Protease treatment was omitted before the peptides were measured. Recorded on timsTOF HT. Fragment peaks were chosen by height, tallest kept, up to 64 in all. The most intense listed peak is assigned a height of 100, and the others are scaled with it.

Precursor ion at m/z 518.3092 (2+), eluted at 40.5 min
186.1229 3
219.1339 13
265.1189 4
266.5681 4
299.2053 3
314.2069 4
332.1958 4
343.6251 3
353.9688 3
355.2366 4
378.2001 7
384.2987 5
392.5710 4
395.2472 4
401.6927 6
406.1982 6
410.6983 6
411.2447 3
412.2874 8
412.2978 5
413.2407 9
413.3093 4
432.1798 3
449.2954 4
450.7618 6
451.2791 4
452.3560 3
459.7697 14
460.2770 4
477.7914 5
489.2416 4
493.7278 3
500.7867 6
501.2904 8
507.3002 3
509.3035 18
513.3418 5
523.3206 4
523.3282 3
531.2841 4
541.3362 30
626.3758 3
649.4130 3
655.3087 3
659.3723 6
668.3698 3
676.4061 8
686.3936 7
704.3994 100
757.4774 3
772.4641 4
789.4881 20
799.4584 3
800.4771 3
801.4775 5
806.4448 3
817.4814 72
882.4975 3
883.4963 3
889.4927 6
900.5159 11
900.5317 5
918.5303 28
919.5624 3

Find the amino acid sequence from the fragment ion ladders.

Converting the precursor at m/z 518.3092 (2+) to neutral mass gives 1034.604 Da.

Take a proton (1.007) as the start and read the b series from the N-terminus:
b2 186.1229: +185.1156 = a gap that could be G + K
b3 299.2053: +113.0824 = L/I
b4 412.2874: +113.0821 = L/I
b5 541.3362: +129.0488 = E
b6 704.3994: +163.0632 = Y
b7 817.4814: +113.0820 = L/I
b8 918.5303: +101.0489 = T
Difference between MH+ less water and the last b ion: 99.07 = V

The steps fix [gap 185.1156]LLEYLTV, where a mass stands for residues that they leave open. L is written for L/I.

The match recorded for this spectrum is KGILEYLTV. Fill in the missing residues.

The gap of 185.1156 is KG, calculated 185.116.
Its calculated mass is 1034.601 Da, and the precursor gives 1034.604.

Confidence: 0.99
Matched peaks: 186.1229 b2 | 219.1339 y2 | 299.2053 b3 | 314.2069 y3-H2O | 378.2001 internal-YLT | 384.2987 a4 | 406.1982 internal-LEY | 412.2874 b4 | 413.2407 internal-GILE | 450.7618 b8-H2O^2 | 459.7697 b8^2 | 509.3035 precursor-H2O^2 | 513.3418 a5 | 523.3206 b5-H2O | 541.3362 b5 | 676.4061 a6 | 686.3936 b6-H2O | 704.3994 b6 | 789.4881 a7 | 799.4584 b7-H2O | 817.4814 b7 | 889.4927 y8-H2O | 900.5159 b8-H2O | 918.5303 b8